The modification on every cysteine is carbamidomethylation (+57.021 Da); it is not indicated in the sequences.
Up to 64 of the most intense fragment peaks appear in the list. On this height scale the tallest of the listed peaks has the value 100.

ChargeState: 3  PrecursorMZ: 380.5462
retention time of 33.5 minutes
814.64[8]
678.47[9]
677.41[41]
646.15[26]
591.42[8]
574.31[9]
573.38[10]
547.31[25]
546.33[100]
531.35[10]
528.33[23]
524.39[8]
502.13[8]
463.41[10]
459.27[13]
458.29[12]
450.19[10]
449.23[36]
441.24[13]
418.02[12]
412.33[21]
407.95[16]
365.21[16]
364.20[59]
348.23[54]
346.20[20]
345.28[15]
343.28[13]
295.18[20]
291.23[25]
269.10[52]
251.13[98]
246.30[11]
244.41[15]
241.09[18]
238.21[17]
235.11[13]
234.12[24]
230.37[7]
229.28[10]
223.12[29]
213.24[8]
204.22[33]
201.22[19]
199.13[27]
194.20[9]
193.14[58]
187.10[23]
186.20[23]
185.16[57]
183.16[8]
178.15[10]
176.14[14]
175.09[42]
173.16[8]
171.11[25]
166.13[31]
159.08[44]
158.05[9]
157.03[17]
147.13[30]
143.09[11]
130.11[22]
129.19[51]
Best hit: VLLHMPTGSGK [0.99]
Modifications: none
Chemical formula: C50H86N14O14S
Mass error: -0.1 ppm
Explained intensity: 34%
Bonds covered: 9 of 10
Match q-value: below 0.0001
Measured neutral mass: 1138.617 Da
Order not fixed by the main ion series: V1-L2
Explained peaks:
mz,ion
129.19,y1-18
147.13,y1
185.16,a2
204.22,y2
213.24,b2
291.23,y3
346.20,b6^2
348.23,y4
407.95,y8^2
449.23,y5
450.19,y5 13C
463.41,b4
546.33,y6
547.31,y6 13C
677.41,y7
678.47,y7 13C

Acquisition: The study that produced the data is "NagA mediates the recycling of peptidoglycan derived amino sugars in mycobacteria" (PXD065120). Organism of origin: Mycolicibacterium smegmatis. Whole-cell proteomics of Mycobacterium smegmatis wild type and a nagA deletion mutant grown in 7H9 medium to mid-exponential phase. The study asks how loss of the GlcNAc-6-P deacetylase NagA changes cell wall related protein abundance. The sample: material: whole cells; medium: Middlebrook 7H9; time: mid-exponential phase (OD600 0.8); genotype: wild type. Digestion enzyme: trypsin. The mass spectrometer used for acquisition was Orbitrap Fusion. Low-resolution MS/MS; allow 0.5 m/z on fragment masses.